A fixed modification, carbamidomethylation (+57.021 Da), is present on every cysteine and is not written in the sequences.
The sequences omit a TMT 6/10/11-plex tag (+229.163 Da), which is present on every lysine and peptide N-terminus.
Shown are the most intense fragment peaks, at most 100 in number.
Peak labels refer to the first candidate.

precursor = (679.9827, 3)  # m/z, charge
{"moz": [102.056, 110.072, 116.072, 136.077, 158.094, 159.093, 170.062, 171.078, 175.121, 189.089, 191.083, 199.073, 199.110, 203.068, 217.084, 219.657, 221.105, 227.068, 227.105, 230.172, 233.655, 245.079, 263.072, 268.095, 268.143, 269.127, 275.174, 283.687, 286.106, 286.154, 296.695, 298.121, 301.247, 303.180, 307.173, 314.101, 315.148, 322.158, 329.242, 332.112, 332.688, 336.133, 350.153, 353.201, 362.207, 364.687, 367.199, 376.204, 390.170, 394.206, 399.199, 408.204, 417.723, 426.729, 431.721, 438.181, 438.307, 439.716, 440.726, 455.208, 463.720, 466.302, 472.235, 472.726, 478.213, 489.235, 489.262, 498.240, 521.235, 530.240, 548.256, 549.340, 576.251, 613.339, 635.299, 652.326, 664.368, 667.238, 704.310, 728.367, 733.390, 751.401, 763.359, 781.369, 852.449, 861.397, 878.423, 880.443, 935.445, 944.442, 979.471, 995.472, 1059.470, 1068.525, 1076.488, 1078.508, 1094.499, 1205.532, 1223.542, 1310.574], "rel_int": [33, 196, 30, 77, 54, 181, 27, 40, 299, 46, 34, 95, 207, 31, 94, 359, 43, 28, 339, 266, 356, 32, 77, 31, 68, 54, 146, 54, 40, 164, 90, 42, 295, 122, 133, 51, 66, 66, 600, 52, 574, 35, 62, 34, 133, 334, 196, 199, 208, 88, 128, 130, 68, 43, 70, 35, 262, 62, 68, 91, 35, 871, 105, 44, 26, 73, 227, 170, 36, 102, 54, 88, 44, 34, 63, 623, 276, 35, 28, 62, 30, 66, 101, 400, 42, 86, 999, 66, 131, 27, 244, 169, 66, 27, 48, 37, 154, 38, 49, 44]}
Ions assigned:
175.12 y1+
303.18 y2+
489.26 y3+
652.33 y4+
781.37 y5+
878.42 y6+
439.72 y6++
979.47 y7+
1094.50 y8+
1223.54 y9+
1310.57 y10+
329.24 b1+
466.30 b2+
233.66 b2++
613.34 b3+
307.17 b3++
728.37 b4+
364.69 b4++
408.20 b5++
944.44 b6+
472.73 b6++
1059.47 b7+
530.24 b7++
158.09 y1-NH3+
286.15 y2-NH3+
472.24 y3-NH3+
635.30 y4-NH3+
763.36 y5-H2O+
861.40 y6-NH3+
1076.49 y8-H2O+
1205.53 y9-H2O+
549.34 b3-CH4SO+
664.37 b4-CH4SO+
751.40 b5-CH4SO+
399.20 b5-H2O++
880.44 b6-CH4SO+
463.72 b6-H2O++
995.47 b7-CH4SO+
521.24 b7-H2O++
301.25 a1+
438.31 a2+
189.09 internal-SE-CO
199.07 internal-SE-H2O
199.11 internal-TP
203.07 internal-DS
217.08 internal-SE
227.07 internal-ED-H2O
227.11 internal-PE
245.08 internal-ED
263.07 internal-M[+15.9949]D
314.10 internal-DSE-H2O
315.15 internal-WQ
322.16 internal-YW-CO
332.11 internal-DSE
350.15 internal-YW
390.17 internal-PEY
478.21 internal-YWQ
576.25 internal-PEYW
704.31 internal-PEYWQ
102.06 Imm-E
110.07 Imm-H
136.08 Imm-Y
159.09 Imm-W
230.17 whole tag
Best match: VHM[+15.9949]DSEDTPEYWQR
Posterior probability: 0.99
Other candidates: none
Modified residues: oxidation on M3 | Calculated mass: 2036.9101 Da | Bonds covered: 13 of 13 | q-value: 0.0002 | Stretches of unproven order: none

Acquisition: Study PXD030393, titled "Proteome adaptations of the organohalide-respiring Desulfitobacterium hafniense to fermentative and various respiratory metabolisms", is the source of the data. The sample is from Desulfitobacterium hafniense DCB-2. Sample conditions: strain: DCB-2; material: cells; extract: OFF-Gel peptide fraction; fraction: 01. The digesting enzyme was trypsin. Data were collected with HCD fragmentation on Orbitrap Fusion Lumos.